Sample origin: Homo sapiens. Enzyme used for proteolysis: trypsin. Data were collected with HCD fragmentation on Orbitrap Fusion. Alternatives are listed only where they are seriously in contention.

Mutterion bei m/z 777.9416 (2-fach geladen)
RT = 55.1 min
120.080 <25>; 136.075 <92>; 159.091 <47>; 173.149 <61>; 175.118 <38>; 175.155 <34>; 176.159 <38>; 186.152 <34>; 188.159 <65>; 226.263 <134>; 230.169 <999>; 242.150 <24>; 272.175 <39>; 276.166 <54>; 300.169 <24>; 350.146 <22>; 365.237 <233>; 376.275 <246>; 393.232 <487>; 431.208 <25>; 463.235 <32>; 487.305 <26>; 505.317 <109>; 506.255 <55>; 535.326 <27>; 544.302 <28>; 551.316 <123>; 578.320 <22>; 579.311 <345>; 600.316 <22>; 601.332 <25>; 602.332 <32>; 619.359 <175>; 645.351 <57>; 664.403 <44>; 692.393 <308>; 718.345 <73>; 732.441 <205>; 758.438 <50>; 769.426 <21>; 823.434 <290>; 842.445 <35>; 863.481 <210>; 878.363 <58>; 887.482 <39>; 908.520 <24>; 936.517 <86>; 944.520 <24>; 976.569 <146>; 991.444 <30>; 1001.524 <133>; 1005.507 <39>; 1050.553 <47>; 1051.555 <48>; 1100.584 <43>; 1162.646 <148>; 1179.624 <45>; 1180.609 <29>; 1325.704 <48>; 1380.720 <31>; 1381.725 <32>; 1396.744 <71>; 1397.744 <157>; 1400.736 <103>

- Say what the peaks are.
  136.075 (immonium Y); 159.091 (immonium W); 230.169 (cleaved tag); 272.175 (int. WL-CO); 300.169 (int. WL); 365.237 (a1); 376.275 (y1); 393.232 (b1); 431.208 (int. WLM); 487.305 (y2-H2O); 505.317 (y2); 551.316 (a2); 579.311 (b2); 602.332 (y3-NH3); 619.359 (y3); 664.403 (a3); 692.393 (b3); 732.441 (y4); 769.426 (p-NH3^2+); 823.434 (b4); 863.481 (y5); 908.520 (a5); 936.517 (b5); 976.569 (y6); 1050.553 (b6); 1051.555 (b6 isotope); 1162.646 (y7)

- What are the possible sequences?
    [TMT6plex]-YWLMLNEK[TMT6plex] (0.99)

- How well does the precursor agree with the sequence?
  Error in ppm: +0.3 (calculated m/z 777.9414).

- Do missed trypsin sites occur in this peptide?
  No, none.